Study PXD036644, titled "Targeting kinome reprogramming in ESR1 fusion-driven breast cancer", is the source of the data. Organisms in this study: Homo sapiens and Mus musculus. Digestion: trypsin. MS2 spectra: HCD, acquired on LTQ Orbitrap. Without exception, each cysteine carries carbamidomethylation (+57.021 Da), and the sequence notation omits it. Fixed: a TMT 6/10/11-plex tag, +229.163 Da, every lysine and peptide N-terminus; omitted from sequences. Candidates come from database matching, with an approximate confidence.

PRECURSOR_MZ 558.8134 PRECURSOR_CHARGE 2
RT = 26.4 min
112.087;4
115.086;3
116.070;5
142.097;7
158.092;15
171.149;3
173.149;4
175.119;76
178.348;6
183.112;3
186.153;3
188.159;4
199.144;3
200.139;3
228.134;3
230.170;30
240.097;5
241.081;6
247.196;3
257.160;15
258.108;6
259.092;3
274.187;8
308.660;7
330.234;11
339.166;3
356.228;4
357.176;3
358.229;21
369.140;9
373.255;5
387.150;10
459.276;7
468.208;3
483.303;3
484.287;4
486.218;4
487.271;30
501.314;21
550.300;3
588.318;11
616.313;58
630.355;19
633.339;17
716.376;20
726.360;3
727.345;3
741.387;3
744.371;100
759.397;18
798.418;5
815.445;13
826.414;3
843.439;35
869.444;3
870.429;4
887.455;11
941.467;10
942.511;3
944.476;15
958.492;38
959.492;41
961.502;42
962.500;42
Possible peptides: {"QEEQVVR": "99%"}
Chemical formula: C44[13C]4H82N13[15N]O16
Calculated mass: 1115.6138 Da
Precursor error: -1.4 ppm
From protein: Transducin beta-like protein 3 (TBL3, Q12788)
Residues: 647-653
Precursor neutral mass: 1115.612 Da
Order not fixed by the main ion series: none
Fragment ions:
| m/z | ion |
|---|---|
| 175.119 | y1 |
| 274.187 | y2 |
| 373.255 | y3 |
| 501.314 | y4 |
| 630.355 | y5 |
| 759.397 | y6 |
| 358.229 | b1 |
| 487.271 | b2 |
| 616.313 | b3 |
| 744.371 | b4 |
| 843.439 | b5 |
| 942.511 | b6 |
| 158.092 | y1-NH3 |
| 257.160 | y2-NH3 |
| 356.228 | y3-NH3 |
| 483.303 | y4-H2O |
| 484.287 | y4-NH3 |
| 741.387 | y6-H2O |
| 726.360 | b4-H2O |
| 727.345 | b4-NH3 |
| 826.414 | b5-NH3 |
| 330.234 | a1 |
| 459.276 | a2 |
| 588.318 | a3 |
| 716.376 | a4 |
| 815.445 | a5 |
| 550.300 | parent-NH3^2 |
| 171.149 | int(VV-CO) |
| 199.144 | int(VV) |
| 200.139 | int(QV-CO) |
| 228.134 | int(QV) |
| 240.097 | int(EQ-H2O) |
| 241.081 | int(EE-H2O) |
| 258.108 | int(EQ) |
| 259.092 | int(EE) |
| 339.166 | int(EQV-H2O) |
| 357.176 | int(EQV) |
| 369.140 | int(EEQ-H2O) |
| 387.150 | int(EEQ) |
| 486.218 | int(EEQV) |
| 112.087 | immonium R-NH3 |
| 230.170 | tag ion |